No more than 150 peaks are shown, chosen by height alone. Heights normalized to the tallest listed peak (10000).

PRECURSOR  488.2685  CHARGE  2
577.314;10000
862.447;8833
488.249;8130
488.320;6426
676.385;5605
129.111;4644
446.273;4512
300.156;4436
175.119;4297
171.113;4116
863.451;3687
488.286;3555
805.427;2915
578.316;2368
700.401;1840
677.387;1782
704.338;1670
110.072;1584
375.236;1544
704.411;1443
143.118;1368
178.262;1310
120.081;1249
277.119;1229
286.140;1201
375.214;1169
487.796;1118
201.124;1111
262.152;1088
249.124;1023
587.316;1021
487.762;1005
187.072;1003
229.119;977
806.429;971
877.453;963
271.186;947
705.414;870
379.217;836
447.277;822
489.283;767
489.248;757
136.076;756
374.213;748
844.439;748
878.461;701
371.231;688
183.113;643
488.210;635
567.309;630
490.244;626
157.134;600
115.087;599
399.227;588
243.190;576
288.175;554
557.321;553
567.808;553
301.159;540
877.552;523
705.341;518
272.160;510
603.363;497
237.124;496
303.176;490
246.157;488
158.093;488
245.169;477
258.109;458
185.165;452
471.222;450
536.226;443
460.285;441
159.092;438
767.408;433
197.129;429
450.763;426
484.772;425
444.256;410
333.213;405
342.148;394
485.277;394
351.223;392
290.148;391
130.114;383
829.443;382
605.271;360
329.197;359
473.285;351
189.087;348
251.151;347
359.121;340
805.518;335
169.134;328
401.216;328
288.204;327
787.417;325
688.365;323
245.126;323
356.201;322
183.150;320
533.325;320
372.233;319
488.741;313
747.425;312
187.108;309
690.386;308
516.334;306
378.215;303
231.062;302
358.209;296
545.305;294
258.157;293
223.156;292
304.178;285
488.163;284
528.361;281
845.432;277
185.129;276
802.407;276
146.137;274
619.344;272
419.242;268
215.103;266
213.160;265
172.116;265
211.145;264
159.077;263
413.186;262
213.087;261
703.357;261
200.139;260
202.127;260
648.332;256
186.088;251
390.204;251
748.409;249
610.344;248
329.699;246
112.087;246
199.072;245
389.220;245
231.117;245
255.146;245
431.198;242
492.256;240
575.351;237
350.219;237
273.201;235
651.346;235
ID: LGEVMALSR
Confidence in the match: fair, 80%
Close rivals: IGEVMALSR [speculative, 15%]
Mass alone cannot separate the I and L versions.
Fragment annotation for the first candidate: immonium R-NH3 112.087; a2 143.118; int AL-CO 157.134; y1-NH3 158.093; int GE-CO 159.077; b2 171.113; b2+i 172.116; y1 175.119; int LS-H2O 183.113; int AL 185.129; int GE 187.072; int LS 201.124; int LS+i 202.127; int EV 229.119; int VM 231.117; y2-NH3 245.126; y2 262.152; a3 272.160; int GEV 286.140; b3 300.156; b3+i 301.159; y3-NH3 358.209; a4 371.231; a4+i 372.233; y3 375.236; b4 399.227; int EVMA 431.198; y4 446.273; y4+i 447.277; y5 577.314; y5+i 578.316; y6 676.385; y6+i 677.387; y7-H2O 787.417; y7 805.427; y7+i 806.429; y8-H2O 844.439; y8 862.447; y8+i 863.451

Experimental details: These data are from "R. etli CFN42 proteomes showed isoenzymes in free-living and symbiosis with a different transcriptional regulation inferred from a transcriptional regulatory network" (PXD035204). The sample analysed here came from Rhizobium etli CFN 42. The sample: strain: CFN42; material: free-living cells; setting: free-living culture; time: 6 h growth; medium: minimal medium with ammonium chloride and succinate. Proteolysis: trypsin. Instrument: LTQ (fragmentation by HCD).